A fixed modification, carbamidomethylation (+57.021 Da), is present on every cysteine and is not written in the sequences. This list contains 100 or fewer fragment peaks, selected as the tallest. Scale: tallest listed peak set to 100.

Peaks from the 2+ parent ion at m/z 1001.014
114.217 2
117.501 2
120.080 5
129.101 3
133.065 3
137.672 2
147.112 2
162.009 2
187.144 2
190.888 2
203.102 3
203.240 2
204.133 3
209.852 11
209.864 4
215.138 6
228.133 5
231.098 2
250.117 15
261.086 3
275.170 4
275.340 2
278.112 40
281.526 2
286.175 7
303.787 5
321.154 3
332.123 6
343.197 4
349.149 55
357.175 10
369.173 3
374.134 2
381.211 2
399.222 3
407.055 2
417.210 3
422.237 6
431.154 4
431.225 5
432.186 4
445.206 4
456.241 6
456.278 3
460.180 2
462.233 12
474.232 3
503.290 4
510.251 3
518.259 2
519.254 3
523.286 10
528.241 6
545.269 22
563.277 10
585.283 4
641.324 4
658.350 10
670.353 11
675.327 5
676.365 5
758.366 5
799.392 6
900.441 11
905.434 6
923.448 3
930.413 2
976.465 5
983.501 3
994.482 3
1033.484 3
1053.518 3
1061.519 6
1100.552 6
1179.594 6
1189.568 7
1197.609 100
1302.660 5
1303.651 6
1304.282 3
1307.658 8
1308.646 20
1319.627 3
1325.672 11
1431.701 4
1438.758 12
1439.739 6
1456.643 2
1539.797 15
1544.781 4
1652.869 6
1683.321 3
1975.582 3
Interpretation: NYALTLQPSLTEFTFAGK
How sure: very high, 99%
Other candidates: n/a
Modifications: none
Formula: C93H141N21O28
Calculated mass: 2000.0255 Da
Backbone bonds with an ion: 15 of 17
Observed mass: 2000.013 Da
Peak identities:
  147.11 y1
  204.13 y2
  275.17 y3
  422.24 y4
  523.29 y5
  670.35 y6
  799.39 y7
  900.44 y8
  1100.55 y10
  1197.61 y11
  1325.67 y12
  1438.76 y13
  1539.80 y14
  1652.87 y15
  278.11 b2
  349.15 b3
  462.23 b4
  563.28 b5
  676.37 b6
  129.10 y1-H2O
  1179.59 y11-H2O
  1307.66 y12-H2O
  1308.65 y12-NH3
  261.09 b2-NH3
  332.12 b3-NH3
  445.21 b4-NH3
  545.27 b5-H2O
  658.35 b6-H2O
  250.12 a2
  321.15 a3
  187.14 int(LT-CO)
  203.10 int(TE-CO)
  215.14 int(LT)
  231.10 int(TE)
  286.18 int(ALT)
  343.20 int(TLQ)
  399.22 int(PSLT)
  456.28 int(LTLQ)
  675.33 int(PSLTEF)
  120.08 imm(F)

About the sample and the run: The sample originates from Actinia fragacea. Experimental condition: extract: SDT buffer protein extract, trypsin digest. Digestion was done with trypsin. Fragmentation by HCD; spectra measured on Q Exactive HF.